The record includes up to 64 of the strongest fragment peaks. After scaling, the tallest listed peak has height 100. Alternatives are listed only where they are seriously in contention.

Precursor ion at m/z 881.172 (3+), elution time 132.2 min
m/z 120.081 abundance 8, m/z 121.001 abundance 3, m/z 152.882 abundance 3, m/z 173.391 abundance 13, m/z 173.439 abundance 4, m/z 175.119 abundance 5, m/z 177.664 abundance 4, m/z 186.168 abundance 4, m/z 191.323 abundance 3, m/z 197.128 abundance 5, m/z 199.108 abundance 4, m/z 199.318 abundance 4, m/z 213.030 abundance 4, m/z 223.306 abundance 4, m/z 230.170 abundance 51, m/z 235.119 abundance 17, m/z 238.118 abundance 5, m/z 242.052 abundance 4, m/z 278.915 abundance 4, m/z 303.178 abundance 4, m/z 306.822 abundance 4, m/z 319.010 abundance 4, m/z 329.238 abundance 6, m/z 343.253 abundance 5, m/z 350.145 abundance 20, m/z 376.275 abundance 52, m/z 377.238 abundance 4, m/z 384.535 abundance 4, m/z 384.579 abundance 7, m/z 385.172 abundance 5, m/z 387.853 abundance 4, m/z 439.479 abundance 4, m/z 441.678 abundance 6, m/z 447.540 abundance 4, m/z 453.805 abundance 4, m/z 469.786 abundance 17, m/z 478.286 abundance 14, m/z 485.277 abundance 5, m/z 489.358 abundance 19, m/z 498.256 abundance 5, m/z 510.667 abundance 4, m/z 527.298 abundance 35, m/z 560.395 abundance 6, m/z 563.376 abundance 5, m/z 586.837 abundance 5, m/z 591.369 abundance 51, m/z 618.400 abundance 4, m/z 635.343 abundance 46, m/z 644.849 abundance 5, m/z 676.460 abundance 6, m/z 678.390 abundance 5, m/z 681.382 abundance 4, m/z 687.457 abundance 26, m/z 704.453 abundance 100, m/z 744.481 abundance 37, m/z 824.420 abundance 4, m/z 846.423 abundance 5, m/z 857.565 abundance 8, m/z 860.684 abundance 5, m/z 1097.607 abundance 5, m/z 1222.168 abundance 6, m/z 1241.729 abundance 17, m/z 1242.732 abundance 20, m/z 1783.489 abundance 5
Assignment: (+229.16)-FTILPHDFSIPTGELGPTLK(+229.16) (prob. 0.99)
Modified residues: a TMT 6/10/11-plex tag on the N-terminus and a TMT 6/10/11-plex tag on K20
Theoretical neutral mass: 2640.4933 Da
Matched intensity: 75%
Bonds covered: 12 of 19
Organism: Drosophila melanogaster
Measured neutral mass: 2640.494 Da
Order taken from the database: P5-H6, F8-I10, P11-E14, P17-T18
Labelled peaks: 376.275: y1+; 489.358: y2+; 687.457: y4+; 744.481: y5+; 857.565: y6+; 1241.729: y10+; 377.238: b1+; 478.286: b2+; 591.369: b3+; 704.453: b4+; 469.786: b6++; 527.298: b7++; 635.343: b9-H2O++; 563.376: a3+; 676.460: a4+; 199.108: int. PT; 235.119: int. PH; 350.145: int. PHD; 385.172: int. PTGE; 498.256: int. PTGEL; 120.081: imm. F; 230.170: tag ion; 1242.732: y10+ iso1

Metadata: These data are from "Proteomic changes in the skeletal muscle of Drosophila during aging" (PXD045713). Sample from Drosophila melanogaster. Proteolytic enzyme: trypsin. Fragmentation was carried out by HCD, with Orbitrap Fusion as the instrument.